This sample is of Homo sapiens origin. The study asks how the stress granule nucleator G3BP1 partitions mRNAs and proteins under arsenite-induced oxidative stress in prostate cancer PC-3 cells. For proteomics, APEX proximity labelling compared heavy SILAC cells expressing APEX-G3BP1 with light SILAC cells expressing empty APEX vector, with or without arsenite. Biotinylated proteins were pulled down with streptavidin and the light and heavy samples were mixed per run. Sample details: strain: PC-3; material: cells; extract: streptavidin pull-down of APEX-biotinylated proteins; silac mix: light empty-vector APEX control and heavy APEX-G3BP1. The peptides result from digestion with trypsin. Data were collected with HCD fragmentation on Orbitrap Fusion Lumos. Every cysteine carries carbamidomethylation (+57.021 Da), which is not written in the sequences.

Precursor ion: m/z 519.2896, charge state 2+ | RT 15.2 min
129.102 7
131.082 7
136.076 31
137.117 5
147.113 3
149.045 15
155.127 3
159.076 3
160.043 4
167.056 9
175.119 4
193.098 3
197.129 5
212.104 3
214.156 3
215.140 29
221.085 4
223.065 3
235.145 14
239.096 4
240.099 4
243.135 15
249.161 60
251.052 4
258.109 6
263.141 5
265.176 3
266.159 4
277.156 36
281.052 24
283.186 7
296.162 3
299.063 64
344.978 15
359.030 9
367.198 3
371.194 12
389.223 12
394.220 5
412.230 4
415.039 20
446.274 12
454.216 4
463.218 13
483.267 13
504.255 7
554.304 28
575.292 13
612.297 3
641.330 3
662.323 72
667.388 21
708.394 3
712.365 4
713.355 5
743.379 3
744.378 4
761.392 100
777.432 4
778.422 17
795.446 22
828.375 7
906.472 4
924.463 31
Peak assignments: 137.117 (y1-H2O), 155.127 (y1), 215.140 (a2), 243.135 (b2), 265.176 (y2-H2O), 266.159 (y2-NH3), 283.186 (y2), 371.194 (b3), 389.223 (y7-H2O^2), 394.220 (y3-H2O), 412.230 (y3), 483.267 (y4), 554.304 (y5), 667.388 (y6), 777.432 (y7-H2O), 778.422 (y7-NH3), 795.446 (y7), 906.472 (y8-H2O)
Leading candidate: LEQIAAEQK[Label:13C(6)15N(2)] - high, 99%
Modifications: a heavy SILAC label on K9
Chemical formula: C38[13C]6H76N10[15N]2O16
Theoretical neutral mass: 1036.5644 Da
Precursor error: +0.2 ppm
Backbone bonds with an ion: 7 of 8
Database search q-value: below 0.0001
From protein: RNA-binding protein Raly (RALY, Q9UKM9)
Taxon: Homo sapiens
Measured neutral mass: 1036.565 Da
Residues the ladder does not order: L1-E2